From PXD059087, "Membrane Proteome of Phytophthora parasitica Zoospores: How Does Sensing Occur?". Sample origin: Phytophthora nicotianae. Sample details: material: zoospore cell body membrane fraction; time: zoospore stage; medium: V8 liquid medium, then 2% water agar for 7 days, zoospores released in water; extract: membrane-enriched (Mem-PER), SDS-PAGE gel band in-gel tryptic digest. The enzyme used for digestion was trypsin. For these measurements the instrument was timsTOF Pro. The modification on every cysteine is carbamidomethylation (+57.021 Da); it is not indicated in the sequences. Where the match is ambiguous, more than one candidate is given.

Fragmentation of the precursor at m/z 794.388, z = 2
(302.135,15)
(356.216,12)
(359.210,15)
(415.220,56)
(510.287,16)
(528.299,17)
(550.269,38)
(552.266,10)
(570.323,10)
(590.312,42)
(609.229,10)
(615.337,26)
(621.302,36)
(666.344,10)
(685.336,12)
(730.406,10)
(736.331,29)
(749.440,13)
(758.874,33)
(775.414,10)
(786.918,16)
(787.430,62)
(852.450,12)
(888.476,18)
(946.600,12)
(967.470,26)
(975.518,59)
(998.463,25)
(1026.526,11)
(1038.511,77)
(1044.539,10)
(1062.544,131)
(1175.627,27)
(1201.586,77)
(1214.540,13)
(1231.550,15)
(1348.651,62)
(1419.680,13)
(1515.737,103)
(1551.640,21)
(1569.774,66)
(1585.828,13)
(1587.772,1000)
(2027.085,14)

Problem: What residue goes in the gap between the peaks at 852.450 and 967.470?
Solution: The separation is 115.020, consistent with aspartate (D) at residue mass 115.027.

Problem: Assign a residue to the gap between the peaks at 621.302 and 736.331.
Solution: A difference of 115.029 is observed; it matches aspartate (D), residue mass 115.027.

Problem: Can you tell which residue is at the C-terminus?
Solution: That is lysine (K).

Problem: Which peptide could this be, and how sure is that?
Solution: {"APAFYADYVSEVQK": "99%"}

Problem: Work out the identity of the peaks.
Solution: 590.312 = y5; 852.450 = y7; 967.470 = y8; 1038.511 = y9; 1201.586 = y10; 1348.651 = y11; 1419.680 = y12; 758.874 = y13++; 550.269 = b5; 621.302 = b6; 736.331 = b7; 998.463 = b9; 1214.540 = b11; 1587.772 = p; 415.220 = int. VSEV